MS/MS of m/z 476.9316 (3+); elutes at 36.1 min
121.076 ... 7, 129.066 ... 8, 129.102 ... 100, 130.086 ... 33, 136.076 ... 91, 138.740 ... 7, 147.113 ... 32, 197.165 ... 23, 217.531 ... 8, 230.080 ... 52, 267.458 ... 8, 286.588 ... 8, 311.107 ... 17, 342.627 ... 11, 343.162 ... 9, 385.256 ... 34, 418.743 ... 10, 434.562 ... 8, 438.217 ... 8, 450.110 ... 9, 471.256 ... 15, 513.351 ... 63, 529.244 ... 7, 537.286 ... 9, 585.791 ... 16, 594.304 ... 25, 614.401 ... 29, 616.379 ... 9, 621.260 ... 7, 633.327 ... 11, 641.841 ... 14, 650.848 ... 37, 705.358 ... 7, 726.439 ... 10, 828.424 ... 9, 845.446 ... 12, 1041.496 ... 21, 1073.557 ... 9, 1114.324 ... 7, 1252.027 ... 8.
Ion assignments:
147.113  y1 +K
616.379  y5
845.446  y7 +ND
1073.557  y9 +DL
537.286  y9++
594.304  y10++ +N
650.848  y11++ +I
471.256  b4
641.841  b11++
129.102  y1-H2O
130.086  y1-NH3
828.424  y7-NH3
585.791  y10-NH3++
633.327  b11-NH3++
343.162  int IND
Likeliest peptide: KINDLNDRLAEK (almost certain)
PTMs: none; Elemental formula: C60H105N19O21; Precursor error: -0.2 ppm; Explained intensity: 42%; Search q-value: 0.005; Protein's organism: Trichoplusia ni; Observed mass: 1427.773 Da; Order taken from the database: N6-D7, R8-E11

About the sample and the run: The sample is from Trichoplusia ni. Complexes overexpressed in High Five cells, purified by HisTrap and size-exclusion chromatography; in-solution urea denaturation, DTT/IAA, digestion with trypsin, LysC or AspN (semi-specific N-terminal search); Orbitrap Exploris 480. Sample details: strain: High Five cells; material: purified recombinant human UBR4/KCMF1/CALM1 complex with copurified insect proteins; extract: HisTrap affinity and size-exclusion purification. Cleavage enzyme: trypsin. Setup: Orbitrap Exploris 480, HCD.